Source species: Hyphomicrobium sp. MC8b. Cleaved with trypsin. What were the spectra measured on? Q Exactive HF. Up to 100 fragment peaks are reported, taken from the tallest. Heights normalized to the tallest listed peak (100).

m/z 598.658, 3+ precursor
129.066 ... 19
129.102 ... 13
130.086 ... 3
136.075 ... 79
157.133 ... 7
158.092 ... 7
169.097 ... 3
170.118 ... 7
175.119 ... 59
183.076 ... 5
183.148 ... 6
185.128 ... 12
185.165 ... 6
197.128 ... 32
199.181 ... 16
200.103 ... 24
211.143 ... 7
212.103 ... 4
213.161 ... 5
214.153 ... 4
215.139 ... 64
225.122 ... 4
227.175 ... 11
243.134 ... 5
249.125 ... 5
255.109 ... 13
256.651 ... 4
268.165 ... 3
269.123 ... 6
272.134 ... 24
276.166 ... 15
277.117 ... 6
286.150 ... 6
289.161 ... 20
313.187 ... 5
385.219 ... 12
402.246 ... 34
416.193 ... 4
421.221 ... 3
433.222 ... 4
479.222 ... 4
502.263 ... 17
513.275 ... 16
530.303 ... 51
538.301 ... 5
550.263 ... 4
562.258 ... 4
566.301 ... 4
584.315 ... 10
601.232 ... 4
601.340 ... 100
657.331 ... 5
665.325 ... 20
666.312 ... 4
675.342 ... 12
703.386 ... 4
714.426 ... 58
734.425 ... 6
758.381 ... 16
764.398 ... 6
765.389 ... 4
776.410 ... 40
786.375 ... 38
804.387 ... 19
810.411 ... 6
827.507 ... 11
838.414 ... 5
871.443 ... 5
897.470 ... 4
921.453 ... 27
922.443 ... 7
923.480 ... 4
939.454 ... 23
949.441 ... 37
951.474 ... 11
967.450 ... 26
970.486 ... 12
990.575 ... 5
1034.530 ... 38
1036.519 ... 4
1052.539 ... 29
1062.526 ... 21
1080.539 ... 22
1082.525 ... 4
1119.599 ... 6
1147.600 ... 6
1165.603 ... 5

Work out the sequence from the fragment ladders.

The uncharged mass of the precursor at m/z 598.658 (3+) is 1792.952 Da.

Here is the y series, read from the C-terminus and starting from water plus a proton (19.018):
y1 175.119: +156.101 = R
y2 289.161: +114.042 = N
y3 402.246: +113.085 = L/I
y4 530.303: +128.057 = Q
y5 601.340: +71.037 = A
y6 714.426: +113.086 = L/I
y7 827.507: +113.081 = L/I
y8 990.575: +163.068 = Y
From: last y ion; to: whole peptide (MH+); difference: 803.38 = a gap, left open

b series (read from the N-terminus; start 1.007, a proton):
b2 243.134: +242.127 = a gap consistent with E + L/I, or K + N
b(n) 675.342: +432.208 = a gap, left open
b(n) 804.387: +129.045 = E
b(n) 967.450: +163.063 = Y
b(n) 1080.539: +113.089 = L/I

Result: <gap 242.127><gap 432.208>EYLLAQLNR, incomplete where a mass is shown. Read L as L or I.

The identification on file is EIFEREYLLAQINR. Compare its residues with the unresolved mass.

EI accounts for the 242.127 gap (calc. 242.127).
FER accounts for the 432.208 gap (calc. 432.212).
Peptide mass: 1792.947 Da (calculated).

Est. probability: 99%
Peak labels: 601.340 -> y5, 136.075 -> imm. Y, 215.139 -> a2, 175.119 -> y1, 714.426 -> y6, 530.303 -> y4, 776.410 -> y12²⁺, 786.375 -> b6-H2O, 949.441 -> b7-H2O, 402.246 -> y3, 1052.539 -> a8, 967.450 -> b7, 272.134 -> y2-NH3, 200.103 -> int AQ, 939.454 -> a7, 1080.539 -> b8, 1062.526 -> b8-H2O, 289.161 -> y2, 804.387 -> b6, 513.275 -> y4-NH3, 199.181 -> int LL-CO, 385.219 -> y3-NH3, 675.342 -> b5, 185.128 -> int LA, 827.507 -> y7, 227.175 -> int LL, 584.315 -> y5-NH3, 158.092 -> y1-NH3, 157.133 -> int LA-CO, 277.117 -> int FE, 286.150 -> int ER, 657.331 -> b5-H2O, 313.187 -> int LAQ, 243.134 -> b2, 249.125 -> int FE-CO, 990.575 -> y8, 225.122 -> b2-H2O, 562.258 -> int FERE, 433.222 -> int FER